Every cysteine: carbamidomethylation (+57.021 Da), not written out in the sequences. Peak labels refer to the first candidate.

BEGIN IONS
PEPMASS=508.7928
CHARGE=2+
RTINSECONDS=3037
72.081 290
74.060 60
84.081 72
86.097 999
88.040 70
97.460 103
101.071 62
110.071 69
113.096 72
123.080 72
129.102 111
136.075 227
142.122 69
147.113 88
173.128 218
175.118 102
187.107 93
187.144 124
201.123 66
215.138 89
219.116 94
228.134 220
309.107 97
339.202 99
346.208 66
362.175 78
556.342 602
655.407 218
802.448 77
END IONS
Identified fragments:
Imm-V	72.081
Imm-T	74.060
Imm-K-NH3	84.081
Imm-L/I	86.097
Imm-Q	101.071
y1-H2O	129.102
y1	147.113
a2	187.144
y2-NH3	201.123
b2	215.138
PIQ internal	339.202
y3	346.208
b3	362.175
y5	556.342
y6	655.407
y7	802.448
Top hit: LTM(ox)VPIQAK
How sure: near certain, 99%
Mods: oxidation on M3 | Molecular formula: C45H81N11O13S | Calculated monoisotopic mass: 1015.5736 Da | Precursor error: -2.5 ppm | Matched intensity: 67% | Bond coverage: 5 of 8 | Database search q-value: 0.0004 | Measured neutral mass: 1015.571 Da

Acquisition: Taxon: Chlamydomonas reinhardtii. Sample conditions: material: soluble secretome of mating gametes; extract: SDS-PAGE gel slice, tryptic digest. The enzyme used for digestion was trypsin. Recorded on Orbitrap Fusion.